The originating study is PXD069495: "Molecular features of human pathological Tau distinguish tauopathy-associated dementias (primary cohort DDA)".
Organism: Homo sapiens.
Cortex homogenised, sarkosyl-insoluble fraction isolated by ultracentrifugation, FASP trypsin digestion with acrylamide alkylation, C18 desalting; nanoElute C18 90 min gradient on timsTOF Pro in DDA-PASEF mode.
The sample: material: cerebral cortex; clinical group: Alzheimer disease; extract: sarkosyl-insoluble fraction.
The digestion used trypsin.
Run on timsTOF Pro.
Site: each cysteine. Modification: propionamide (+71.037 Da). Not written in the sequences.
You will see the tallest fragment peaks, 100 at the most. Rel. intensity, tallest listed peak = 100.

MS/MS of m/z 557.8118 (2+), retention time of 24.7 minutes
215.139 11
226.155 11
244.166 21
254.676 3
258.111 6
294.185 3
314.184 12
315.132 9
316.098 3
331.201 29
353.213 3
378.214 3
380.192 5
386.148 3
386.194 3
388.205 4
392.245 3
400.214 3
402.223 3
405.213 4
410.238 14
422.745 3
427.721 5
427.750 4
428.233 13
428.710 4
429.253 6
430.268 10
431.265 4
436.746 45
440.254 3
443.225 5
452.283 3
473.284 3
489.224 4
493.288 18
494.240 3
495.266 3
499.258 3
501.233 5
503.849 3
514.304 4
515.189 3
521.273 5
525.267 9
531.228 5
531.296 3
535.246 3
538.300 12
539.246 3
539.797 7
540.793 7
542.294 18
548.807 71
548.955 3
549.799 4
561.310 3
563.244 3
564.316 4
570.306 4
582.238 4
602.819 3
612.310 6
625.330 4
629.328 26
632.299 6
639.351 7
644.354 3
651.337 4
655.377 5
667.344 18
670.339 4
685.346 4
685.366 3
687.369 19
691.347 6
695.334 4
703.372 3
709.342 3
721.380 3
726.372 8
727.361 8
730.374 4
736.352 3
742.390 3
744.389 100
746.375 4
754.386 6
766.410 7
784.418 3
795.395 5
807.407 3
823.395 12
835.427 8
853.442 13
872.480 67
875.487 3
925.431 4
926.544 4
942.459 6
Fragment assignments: 244.166: y2 +PK | 331.201: y3 +S | 430.268: y4 +V | 687.369: y6 +QE | 744.389: y7 +G | 872.480: y8 +K | 436.746: y8++ | 493.288: y9++ +L | 685.346: b6 | 784.418: b7 +V | 226.155: y2-H2O | 670.339: y6-NH3 | 726.372: y7-H2O | 727.361: y7-NH3 | 428.233: y8-NH3++ | 353.213: b3-H2O | 410.238: b4-H2O | 538.300: b5-H2O | 667.344: b6-H2O | 766.410: b7-H2O | 853.442: b8-H2O | 427.721: b8-NH3++ | 215.139: a2 | 548.807: precursor-H2O++ | 258.111: int QE | 314.184: int KGQ | 315.132: int GQE | 443.225: int KGQE
Best hit: ELKGQEVSPK - 99%
Molecular formula: C48H83N13O17
Calculated monoisotopic mass: 1113.6030 Da
Precursor error: +5.4 ppm
Share of listed intensity explained: 62%
Cleavages seen: 7 of 9
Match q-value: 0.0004
Protein: Ubiquitin carboxyl-terminal hydrolase isozyme L1 (UCHL1, P09936)
Residues: 69-78
Species: Homo sapiens
Peptide ends: one end was not made by the enzyme